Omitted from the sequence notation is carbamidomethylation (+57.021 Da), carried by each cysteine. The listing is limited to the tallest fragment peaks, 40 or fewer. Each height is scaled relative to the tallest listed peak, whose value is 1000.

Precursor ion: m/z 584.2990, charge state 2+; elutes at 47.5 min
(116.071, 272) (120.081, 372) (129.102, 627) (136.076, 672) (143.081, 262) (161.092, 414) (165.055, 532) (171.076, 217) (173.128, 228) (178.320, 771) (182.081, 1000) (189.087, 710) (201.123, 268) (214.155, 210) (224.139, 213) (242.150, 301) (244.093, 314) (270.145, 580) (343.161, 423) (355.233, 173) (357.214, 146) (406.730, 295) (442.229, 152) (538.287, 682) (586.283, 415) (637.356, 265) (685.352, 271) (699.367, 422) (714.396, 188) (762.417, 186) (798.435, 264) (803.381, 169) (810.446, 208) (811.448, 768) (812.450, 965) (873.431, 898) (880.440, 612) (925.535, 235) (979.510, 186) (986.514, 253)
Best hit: STVDQVKDLY, probability 99%
Chemical formula: C51H82N12O19
Monoisotopic mass: 1166.5819 Da
Mass error: +1.3 ppm
Cleavages seen: 6 of 9
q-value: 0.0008
Protein match: Ceruloplasmin (CP, P00450)
Labelled peaks: immonium Y = 136.076 | a2 = 161.092 | b2-18 = 171.076 | int(TV-28) = 173.128 | y1 = 182.081 | b2 = 189.087 | int(TV) = 201.123 | int(DQ) = 244.093 | b3-18 = 270.145 | int(VDQ) = 343.161 | int(KDL) = 357.214 | int(VDQV) = 442.229 | y4 = 538.287 | y5 = 637.356 | b8 = 873.431 | y7 = 880.440 | y8 = 979.510 | b9 = 986.514

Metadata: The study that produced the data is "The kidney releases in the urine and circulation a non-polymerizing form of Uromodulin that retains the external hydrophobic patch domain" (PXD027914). Source organism: Homo sapiens. The sample: method: Orbitrap Fusion Lumos, chymotrypsin digest, EThcD. The peptides result from digestion with chymotrypsin. How were the ions fragmented? By HCD.